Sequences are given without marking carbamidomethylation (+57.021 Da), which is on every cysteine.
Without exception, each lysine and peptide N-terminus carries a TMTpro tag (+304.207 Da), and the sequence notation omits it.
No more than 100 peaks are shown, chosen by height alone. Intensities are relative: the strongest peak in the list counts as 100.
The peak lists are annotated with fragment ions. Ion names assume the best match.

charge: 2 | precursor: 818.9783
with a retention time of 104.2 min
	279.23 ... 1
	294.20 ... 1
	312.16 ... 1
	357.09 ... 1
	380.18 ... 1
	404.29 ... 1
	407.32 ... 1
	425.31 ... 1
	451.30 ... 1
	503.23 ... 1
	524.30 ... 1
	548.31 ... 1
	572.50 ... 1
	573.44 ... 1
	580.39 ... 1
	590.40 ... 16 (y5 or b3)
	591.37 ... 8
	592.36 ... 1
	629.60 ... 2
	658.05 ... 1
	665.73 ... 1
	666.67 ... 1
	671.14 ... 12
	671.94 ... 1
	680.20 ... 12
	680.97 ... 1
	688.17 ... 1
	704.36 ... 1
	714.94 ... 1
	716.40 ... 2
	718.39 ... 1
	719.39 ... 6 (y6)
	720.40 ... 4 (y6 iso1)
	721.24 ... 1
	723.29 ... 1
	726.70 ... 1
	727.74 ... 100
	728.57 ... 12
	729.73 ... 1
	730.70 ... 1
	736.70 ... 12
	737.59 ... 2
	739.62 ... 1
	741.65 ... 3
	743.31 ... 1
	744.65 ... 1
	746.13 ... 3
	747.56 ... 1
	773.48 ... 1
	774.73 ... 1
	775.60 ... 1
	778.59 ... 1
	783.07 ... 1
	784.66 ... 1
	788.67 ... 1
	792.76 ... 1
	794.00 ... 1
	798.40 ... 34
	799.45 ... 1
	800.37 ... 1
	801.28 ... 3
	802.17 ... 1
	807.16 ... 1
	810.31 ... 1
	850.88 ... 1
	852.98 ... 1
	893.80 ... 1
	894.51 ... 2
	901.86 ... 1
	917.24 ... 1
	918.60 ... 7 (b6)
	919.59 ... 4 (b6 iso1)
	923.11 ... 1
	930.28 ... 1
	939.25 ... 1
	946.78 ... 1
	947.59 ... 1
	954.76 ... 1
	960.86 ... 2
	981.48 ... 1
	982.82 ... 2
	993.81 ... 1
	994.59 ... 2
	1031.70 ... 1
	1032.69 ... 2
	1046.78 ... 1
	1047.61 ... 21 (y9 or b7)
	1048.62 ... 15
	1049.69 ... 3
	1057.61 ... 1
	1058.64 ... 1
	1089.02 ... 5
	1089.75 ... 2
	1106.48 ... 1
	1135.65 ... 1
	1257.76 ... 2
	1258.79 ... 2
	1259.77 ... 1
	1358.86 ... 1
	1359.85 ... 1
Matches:
#1 VVSNTIEPLTLF - 0.60
Measured neutral mass: 1635.942 Da

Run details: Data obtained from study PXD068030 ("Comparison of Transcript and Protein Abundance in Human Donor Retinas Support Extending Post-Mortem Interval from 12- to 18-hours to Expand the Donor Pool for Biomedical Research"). Sampled organism(s): Homo sapiens. Sample details: material: retina (macular punch inferior to fovea); mixed in multiplex: post-mortem interval 12 h and 18 h, 7 donors; fraction: high pH fraction 28% acetonitrile. Digestion of the proteins employed trypsin. Precursors were fragmented using CID; instrument: Orbitrap Eclipse. Expect fragment mass errors of up to 0.5 m/z.